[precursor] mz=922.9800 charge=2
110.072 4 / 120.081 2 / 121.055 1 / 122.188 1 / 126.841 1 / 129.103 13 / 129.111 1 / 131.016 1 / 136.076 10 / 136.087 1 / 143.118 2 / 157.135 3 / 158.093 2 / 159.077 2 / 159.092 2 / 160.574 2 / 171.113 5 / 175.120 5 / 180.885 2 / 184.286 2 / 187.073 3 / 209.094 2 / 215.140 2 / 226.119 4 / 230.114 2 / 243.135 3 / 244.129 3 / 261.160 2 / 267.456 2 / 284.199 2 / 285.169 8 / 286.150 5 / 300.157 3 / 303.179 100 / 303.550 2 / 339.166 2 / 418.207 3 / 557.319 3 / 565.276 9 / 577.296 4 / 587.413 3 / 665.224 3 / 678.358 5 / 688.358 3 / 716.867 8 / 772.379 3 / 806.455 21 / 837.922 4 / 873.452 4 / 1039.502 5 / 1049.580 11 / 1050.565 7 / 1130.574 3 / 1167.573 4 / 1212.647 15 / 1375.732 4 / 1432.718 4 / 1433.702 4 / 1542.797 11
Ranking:
#1 VALEGYYKDKLFDQR (near certain)
Mods: none; Chemical formula: C85H129N21O25; Calculated monoisotopic mass: 1843.9468 Da; Precursor mass error: -0.8 ppm; Intensity explained: 75%; Bond coverage: 13 of 14; Protein: Peptidyl-prolyl cis-trans isomerase FKBP4 (FKBP4, Q02790); Position in protein: 172-186; Observed mass: 1843.945 Da; Stretches of unproven order: K8-D9
Assignments: y1 +R (175.120), y2 +Q (303.179), y3 +D (418.207), y4 +F (565.276), y5 +L (678.358), y6 +K (806.455), y8 +KD (1049.580), y9 +Y (1212.647), y10^2 +Y (688.358), y11 +G (1432.718), y11^2 (716.867), y13^2 +LE (837.922), y14^2 +A (873.452), b2 +VA (171.113), b3 +L (284.199), b13 (1542.797), y1-NH3 (158.093), y2-H2O (285.169), y2-NH3 (286.150), y12-H2O^2 (772.379), a2 (143.118), int EG-CO (159.077), int EG (187.073), int LE-CO (215.140), int LE (243.135), int KD (244.129), int LF (261.160), int LEG (300.157), Imm-F (120.081), Imm-Y (136.076)

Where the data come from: Species sampled: Homo sapiens. The method of fragmentation was HCD.